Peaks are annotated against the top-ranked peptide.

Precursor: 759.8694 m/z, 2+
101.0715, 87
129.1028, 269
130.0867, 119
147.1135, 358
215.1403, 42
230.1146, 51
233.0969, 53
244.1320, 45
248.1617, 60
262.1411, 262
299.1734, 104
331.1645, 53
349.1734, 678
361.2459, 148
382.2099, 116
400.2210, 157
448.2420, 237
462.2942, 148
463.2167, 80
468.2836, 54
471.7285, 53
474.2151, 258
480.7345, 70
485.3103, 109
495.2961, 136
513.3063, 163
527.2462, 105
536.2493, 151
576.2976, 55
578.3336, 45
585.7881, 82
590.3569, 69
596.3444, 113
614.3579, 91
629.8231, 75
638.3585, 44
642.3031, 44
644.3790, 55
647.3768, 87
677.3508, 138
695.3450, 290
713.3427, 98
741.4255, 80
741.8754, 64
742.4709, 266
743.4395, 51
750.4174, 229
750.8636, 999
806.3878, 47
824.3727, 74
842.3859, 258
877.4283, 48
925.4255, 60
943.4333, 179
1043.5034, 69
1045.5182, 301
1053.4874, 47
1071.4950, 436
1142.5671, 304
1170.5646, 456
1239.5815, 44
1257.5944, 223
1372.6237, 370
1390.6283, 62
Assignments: 147.1135 y1 | 262.1411 y2 | 349.1734 y3 | 448.2420 y4 | 576.2976 y5 | 677.3508 y6 | 806.3878 y7 | 877.4283 y8 | 1045.5182 y10 | 629.8231 y12²⁺ | 695.3450 y13²⁺ | 474.2151 b4 | 642.3031 b6 | 713.3427 b7 | 842.3859 b8 | 943.4333 b9 | 1071.4950 b10 | 536.2493 b10²⁺ | 1170.5646 b11 | 585.7881 b11²⁺ | 1257.5944 b12 | 1372.6237 b13 | 129.1028 y1-H2O | 130.0867 y1-NH3 | 244.1320 y2-H2O | 331.1645 y3-H2O | 824.3727 b8-H2O | 925.4255 b9-H2O | 463.2167 b9-H2O²⁺ | 1053.4874 b10-H2O | 527.2462 b10-H2O²⁺ | 1239.5815 b12-H2O | 233.0969 a2 | 1043.5034 a10 | 1142.5671 a11 | 750.8636 prec-H2O²⁺ | 230.1146 TQ internal | 101.0715 Imm-Q
ID: EMGRPAAETQVSDK (confident)
Formula: C61H103N19O24S | Theoretical neutral mass: 1517.7144 Da | Mass error: +6.5 ppm | Intensity explained: 74% | Protein match: Small ribosomal subunit protein eS8 (rps8e, P61300) | Order taken from the database: G3-R4, P5-A6

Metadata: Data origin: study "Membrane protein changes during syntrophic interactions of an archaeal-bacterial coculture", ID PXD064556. Species listed for the study: Nitratidesulfovibrio vulgaris str. Hildenborough and Methanococcus maripaludis S2. Experimental condition: material: whole cells; medium: CCMA medium, anaerobic, 37 °C; time: stationary phase. The peptides come from proteins digested with trypsin. The instrument in this experiment was Orbitrap Exploris 480; ions were fragmented by HCD.